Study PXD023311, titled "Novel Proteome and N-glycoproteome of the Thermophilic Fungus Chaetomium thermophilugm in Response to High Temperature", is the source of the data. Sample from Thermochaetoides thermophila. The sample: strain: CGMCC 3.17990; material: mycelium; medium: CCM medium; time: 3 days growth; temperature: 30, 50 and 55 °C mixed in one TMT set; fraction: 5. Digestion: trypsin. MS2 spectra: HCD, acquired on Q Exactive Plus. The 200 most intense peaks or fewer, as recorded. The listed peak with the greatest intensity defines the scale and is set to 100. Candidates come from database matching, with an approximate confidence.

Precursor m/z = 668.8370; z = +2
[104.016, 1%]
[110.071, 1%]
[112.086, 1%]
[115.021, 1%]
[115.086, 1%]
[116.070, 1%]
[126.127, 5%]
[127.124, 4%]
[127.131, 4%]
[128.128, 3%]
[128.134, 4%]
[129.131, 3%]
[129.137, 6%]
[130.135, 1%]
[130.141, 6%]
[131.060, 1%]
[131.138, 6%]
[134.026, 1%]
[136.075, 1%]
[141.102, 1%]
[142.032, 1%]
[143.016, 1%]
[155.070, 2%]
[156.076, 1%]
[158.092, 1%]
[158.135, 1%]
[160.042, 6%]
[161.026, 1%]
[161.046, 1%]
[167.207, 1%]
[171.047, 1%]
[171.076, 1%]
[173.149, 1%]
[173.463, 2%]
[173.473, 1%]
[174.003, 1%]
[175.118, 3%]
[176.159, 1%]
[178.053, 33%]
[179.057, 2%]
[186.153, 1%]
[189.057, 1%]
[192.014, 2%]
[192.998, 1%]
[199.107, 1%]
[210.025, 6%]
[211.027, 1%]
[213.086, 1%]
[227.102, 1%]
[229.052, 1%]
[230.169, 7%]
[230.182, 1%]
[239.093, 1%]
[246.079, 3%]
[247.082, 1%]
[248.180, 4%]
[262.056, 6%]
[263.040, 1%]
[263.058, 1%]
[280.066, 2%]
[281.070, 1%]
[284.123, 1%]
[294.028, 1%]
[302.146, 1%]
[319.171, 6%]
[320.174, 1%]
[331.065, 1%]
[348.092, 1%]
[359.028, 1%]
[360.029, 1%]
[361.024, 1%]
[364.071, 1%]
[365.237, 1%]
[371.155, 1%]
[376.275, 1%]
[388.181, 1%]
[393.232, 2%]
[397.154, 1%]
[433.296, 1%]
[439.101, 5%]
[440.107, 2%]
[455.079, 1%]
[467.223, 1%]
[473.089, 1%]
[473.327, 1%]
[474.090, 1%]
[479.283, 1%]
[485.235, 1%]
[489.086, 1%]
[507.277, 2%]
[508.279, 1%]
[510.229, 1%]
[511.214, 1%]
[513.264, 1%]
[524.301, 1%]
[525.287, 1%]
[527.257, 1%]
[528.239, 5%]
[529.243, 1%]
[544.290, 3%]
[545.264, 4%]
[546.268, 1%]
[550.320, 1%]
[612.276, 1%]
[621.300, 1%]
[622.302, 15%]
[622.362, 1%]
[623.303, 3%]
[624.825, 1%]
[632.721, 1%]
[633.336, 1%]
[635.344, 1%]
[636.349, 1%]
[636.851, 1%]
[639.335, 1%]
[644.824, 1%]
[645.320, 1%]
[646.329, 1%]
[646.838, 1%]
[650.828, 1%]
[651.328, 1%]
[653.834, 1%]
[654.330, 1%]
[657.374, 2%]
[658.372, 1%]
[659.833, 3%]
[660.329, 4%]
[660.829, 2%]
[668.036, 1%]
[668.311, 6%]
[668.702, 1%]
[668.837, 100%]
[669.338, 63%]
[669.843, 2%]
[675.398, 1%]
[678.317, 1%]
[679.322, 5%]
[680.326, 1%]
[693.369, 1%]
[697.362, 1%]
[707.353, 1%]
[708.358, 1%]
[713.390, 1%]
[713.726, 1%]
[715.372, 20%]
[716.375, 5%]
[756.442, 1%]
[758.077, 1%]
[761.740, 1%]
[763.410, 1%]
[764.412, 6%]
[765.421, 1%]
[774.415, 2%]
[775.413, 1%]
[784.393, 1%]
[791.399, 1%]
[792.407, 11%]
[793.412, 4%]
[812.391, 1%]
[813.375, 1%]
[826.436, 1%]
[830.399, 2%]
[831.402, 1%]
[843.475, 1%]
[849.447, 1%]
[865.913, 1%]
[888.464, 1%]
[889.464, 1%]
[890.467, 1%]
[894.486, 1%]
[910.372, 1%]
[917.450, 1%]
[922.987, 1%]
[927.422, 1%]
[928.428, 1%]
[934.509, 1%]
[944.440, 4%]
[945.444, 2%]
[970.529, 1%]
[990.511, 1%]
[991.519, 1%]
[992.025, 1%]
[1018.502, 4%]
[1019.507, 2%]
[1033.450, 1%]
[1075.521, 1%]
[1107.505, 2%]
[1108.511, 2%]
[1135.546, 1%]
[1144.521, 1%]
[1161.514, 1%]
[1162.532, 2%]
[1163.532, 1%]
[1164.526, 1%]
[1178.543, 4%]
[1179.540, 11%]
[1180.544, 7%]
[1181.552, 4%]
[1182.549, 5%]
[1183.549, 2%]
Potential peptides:
1. [TMT6plex]-YNDGIPEGSR (99%)
PTMs: a TMT 6/10/11-plex tag on the N-terminus | Elemental formula: C54[13C]4H90N15[15N]O20 | Monoisotopic mass: 1335.6622 Da | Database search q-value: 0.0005 | Protein: NADP-dependent oxidoreductase domain-containing protein (CTHT_0073980, G0SI00) | Location: 237-246 | Residues whose order the peaks leave open: P6-E7
Peak annotations:
- p++, 668.837
- p++ isotope, 669.338
- y(7), 715.372
- b(3), 622.302
- b(5), 792.407
- cleaved tag, 230.169
- reporter ion, 129.137
- a(5), 764.412
- y(3), 319.171
- reporter ion, 131.138
- reporter ion, 130.141
- b(4), 679.322
- y(5)-NH3, 528.239
- y(7) isotope, 716.375
- reporter ion, 126.127
- reporter ion, 127.131
- y(5), 545.264
- y(9), 944.440
- b(7), 1018.502
- reporter ion, 127.124
- p-NH3++, 660.329
- b(5) isotope, 793.412
- reporter ion, 128.134
- y(1), 175.118
- p-H2O++, 659.833
- b(3) isotope, 623.303
- reporter ion, 129.131
- reporter ion, 128.128
- b(1), 393.232
- b(7) isotope, 1019.507
- y(8), 830.399
- y(9) isotope, 945.444
- p-NH3++ isotope, 660.829
- p++ 2nd isotope, 669.843
- b(2), 507.277
- a(5) isotope, 765.421
- b(4) isotope, 680.326
- a(1), 365.237
- imm Y, 136.075
- int(PEG), 284.123
- y(3)-NH3, 302.146
- y(1)-NH3, 158.092
- a(7), 990.511
- y(5)-NH3 isotope, 529.243
- b(8), 1075.521
- imm R-NH3, 112.086
- y(5) isotope, 546.268
- int(PEGS), 371.155
- y(3) isotope, 320.174
- y(7)-H2O, 697.362
- y(8)-H2O, 812.391
- y(9)-NH3, 927.422
- y(8) isotope, 831.402
- a(4), 651.328
- y(5)-H2O, 527.257
- y(9)-NH3 isotope, 928.428
- reporter ion, 130.135
- a(7) isotope, 991.519
- b(2) isotope, 508.279
- y(8)-NH3, 813.375
- a(2), 479.283